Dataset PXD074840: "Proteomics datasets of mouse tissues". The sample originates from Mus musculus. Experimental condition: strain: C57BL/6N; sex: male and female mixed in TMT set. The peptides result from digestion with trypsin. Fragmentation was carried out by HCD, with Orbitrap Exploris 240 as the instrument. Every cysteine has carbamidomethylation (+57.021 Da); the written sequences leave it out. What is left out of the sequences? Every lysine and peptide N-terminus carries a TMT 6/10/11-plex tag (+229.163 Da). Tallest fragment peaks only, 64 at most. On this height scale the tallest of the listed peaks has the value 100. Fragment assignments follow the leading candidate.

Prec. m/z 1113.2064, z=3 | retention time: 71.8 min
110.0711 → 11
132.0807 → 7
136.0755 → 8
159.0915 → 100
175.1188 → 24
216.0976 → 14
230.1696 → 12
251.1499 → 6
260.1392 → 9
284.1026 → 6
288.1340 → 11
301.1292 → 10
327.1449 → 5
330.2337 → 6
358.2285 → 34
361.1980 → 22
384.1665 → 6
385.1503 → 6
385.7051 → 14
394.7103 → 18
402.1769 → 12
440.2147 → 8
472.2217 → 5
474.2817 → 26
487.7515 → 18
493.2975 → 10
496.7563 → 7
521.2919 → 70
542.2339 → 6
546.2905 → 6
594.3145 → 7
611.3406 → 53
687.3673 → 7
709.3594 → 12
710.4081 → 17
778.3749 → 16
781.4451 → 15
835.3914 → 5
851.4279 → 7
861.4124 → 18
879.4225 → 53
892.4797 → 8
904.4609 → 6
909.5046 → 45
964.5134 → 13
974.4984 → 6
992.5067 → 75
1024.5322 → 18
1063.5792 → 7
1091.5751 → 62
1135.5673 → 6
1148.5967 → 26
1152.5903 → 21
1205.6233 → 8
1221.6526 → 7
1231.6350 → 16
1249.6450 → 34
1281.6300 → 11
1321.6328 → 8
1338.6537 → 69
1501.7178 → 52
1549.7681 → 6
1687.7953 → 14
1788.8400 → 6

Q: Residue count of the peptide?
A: Number of residues: 25.

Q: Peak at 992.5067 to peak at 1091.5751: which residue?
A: Peak-to-peak difference 99.0684; matches valine (V), residue mass 99.0684.

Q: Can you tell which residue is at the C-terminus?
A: That is arginine (R).

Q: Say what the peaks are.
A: 159.09 = W immonium | 992.51 = b6 | 521.29 = b2 | 1338.65 = y11 | 1091.58 = b7 | 611.34 = y4 | 879.42 = b5 | 1501.72 = y12 | 909.50 = y7 | 358.23 = b1 | 1249.65 = b9 | 1148.60 = b8 | 474.28 = y3 | 175.12 = y1 | 361.20 = y2 | 1152.59 = y9 | 861.41 = b5-H2O | 1024.53 = y8 | 710.41 = y5 | 1231.64 = b9-H2O | 778.37 = b4 | 781.45 = y6 | 1687.80 = y13 | 216.10 = internal NT | 964.51 = a6 | 230.17 = cleaved tag | 402.18 = internal TWN | 110.07 = H immonium | 288.13 = internal TW | 1281.63 = y10 | 493.30 = a2 | 301.13 = internal WN | 260.14 = internal TW-CO | 136.08 = Y immonium | 1321.63 = y11-NH3 | 892.48 = y7-NH3 | 851.43 = a5 | 1063.58 = a7 | 594.31 = y4-NH3 | 1221.65 = a9 | 330.23 = a1 | 1788.84 = y14 | 384.17 = internal TWN-H2O | 1549.77 = b11 | 1135.57 = y9-NH3 | 974.50 = b6-H2O | 251.15 = internal HL | 472.22 = internal PCTL | 835.39 = y13-H2O²⁺

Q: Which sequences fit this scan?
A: QYPCTLVGTWNTWYGEQDQAVHLWR (near certain, 99%)

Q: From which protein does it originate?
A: Protein NipSnap homolog 2 (Nipsnap2, O55126), residues 100 to 124.

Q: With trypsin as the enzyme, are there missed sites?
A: None were missed.

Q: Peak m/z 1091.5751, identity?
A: At m/z 1091.5751: b7, corresponding to the first 7 residues (QYPCTLV), charge 1+.

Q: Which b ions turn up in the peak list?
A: b1, b2, b4, b5, b6, b7, b8, b9 and b11.